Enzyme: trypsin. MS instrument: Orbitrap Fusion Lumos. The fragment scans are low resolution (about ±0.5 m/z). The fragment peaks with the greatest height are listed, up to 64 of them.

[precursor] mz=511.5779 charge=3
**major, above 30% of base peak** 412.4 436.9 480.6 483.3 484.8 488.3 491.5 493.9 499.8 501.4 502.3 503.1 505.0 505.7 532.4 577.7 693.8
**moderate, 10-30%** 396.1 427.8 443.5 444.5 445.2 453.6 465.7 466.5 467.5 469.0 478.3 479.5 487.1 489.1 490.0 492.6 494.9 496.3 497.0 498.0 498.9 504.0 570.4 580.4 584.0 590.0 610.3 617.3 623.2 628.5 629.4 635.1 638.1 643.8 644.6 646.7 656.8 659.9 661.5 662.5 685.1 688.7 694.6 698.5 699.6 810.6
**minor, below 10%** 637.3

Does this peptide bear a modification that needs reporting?
Nope.

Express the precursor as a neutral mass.
1531.712 Da, the result of (m/z minus 1.00728) times 3.

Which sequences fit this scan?
RDPTSADEEGTGAVK
ID confidence: 99%

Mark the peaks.
b8^2 at 436.9 | b9^2 at 501.4 | p-18^3 at 505.7 | y6 or y11^2 at 532.4 | b11^2 at 580.4 | y7 at 661.5 | b14^2 at 693.8

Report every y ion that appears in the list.
y7.

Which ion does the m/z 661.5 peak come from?
That peak, m/z 661.5, is y7: the last 7 residues (EGTGAVK), charge 1+.

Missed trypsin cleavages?
1, located after R1.

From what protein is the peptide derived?
Uncharacterized protein (SELMODRAFT_409983, D8RD33), residues 121 to 135.